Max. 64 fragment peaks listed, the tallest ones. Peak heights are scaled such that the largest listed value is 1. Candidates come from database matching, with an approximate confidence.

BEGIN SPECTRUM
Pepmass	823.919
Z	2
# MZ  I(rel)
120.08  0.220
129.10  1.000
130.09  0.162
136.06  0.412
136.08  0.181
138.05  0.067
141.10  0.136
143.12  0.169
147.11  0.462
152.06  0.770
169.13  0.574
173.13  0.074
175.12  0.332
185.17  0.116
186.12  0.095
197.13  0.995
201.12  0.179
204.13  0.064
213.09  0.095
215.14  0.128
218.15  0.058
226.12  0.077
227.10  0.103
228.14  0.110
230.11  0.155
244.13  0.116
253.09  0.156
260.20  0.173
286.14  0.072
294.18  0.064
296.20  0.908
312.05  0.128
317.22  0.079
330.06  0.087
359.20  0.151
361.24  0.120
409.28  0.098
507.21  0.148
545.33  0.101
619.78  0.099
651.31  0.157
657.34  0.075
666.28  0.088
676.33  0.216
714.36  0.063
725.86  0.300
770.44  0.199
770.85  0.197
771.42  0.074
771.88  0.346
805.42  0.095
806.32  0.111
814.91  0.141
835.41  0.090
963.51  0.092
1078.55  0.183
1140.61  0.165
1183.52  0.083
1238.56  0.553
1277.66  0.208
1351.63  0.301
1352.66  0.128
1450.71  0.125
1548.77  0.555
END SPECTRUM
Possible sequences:
1. PVVIC[+57.0215]DKEDTETIK | 99%
Modified residues: carbamidomethylation on C5 | Molecular formula: C70H119N17O26S | Theoretical neutral mass: 1645.8233 Da | Matched intensity: 48% | Bonds covered: 8 of 13 | From protein: Glutamine--fructose-6-phosphate aminotransferase [isomerizing] 1 (Gfpt1, P47856) | Residues: 632-645 | Residues the ladder does not order: P1-V2, C5-D6, E8-E11
Marked peaks:
m/z 129.10: y1-H2O
m/z 130.09: y1-NH3
m/z 147.11: y1
m/z 169.13: a2
m/z 197.13: b2
m/z 215.14: int TI
m/z 244.13: int DK
m/z 260.20: y2
m/z 296.20: b3
m/z 361.24: y3
m/z 409.28: b4
m/z 619.78: y10^2
m/z 676.33: y11^2
m/z 725.86: y12^2
m/z 814.91: p-H2O^2
m/z 835.41: y7
m/z 963.51: y8
m/z 1238.56: y10
m/z 1351.63: y11
m/z 1450.71: y12

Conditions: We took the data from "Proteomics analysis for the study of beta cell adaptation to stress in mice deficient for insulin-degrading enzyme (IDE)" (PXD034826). Sample from Mus musculus. The sample: strain: NOD; material: pancreatic islets. Protease used: trypsin. Source instrument: timsTOF. Processing: isotope clusters collapsed and converted to charge 1; other peaks left as measured.